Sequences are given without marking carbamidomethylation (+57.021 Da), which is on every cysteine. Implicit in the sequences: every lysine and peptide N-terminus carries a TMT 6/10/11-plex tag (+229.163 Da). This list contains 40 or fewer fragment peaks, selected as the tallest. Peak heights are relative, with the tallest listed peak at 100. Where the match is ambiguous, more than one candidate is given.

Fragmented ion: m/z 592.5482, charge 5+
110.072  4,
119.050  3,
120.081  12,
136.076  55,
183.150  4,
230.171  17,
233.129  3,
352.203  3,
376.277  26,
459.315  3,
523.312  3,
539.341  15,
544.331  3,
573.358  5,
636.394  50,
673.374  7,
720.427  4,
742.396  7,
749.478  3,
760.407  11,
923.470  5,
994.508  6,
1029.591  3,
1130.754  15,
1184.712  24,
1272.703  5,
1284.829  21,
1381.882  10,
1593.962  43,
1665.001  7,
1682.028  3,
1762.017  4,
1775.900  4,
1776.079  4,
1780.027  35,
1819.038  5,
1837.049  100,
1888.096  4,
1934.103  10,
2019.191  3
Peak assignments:
376.277 → y1+ +K
539.341 → y2+ +Y
636.394 → y3+ +P
749.478 → y4+ +L
1130.754 → b4+
1284.829 → b6+ +PG
1381.882 → b7+ +P
1593.962 → b9+ +PD
1665.001 → b10+ +A
1780.027 → b11+ +D
1837.049 → b12+ +G
1934.103 → b13+ +P
1762.017 → b11-H2O+
1819.038 → b12-H2O+
544.331 → int(KGE)
136.076 → immonium Y
230.171 → intact tag
ID: KKGEPGPPDADGPLYLPYK (99%)
Modified residues: only the fixed ones
Theoretical neutral mass: 2957.7038 Da
Share of listed intensity explained: 77%
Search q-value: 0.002
Source protein: Ribosome-binding protein 1 (RRBP1, Q9P2E9)
Order not fixed by the main ion series: K1-E4, P5-G6, P8-D9, L14-Y15

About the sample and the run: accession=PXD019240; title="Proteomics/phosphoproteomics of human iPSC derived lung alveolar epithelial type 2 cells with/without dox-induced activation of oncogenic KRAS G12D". Sampled organism(s): Homo sapiens. The sample: strain: iPSC line with NKX2-1 GFP and SFTPC tdTomato reporters; material: iPSC-derived alveolar epithelial type 2 cells; genotype: doxycycline-inducible KRAS G12D in AAVS1; extract: whole proteome; tmt mix: doxycycline vs vehicle. Proteolysis: trypsin. Note that the instrument was Q Exactive HF-X. Fragment peaks have been charge-reduced to 1+ wherever their charge could be determined.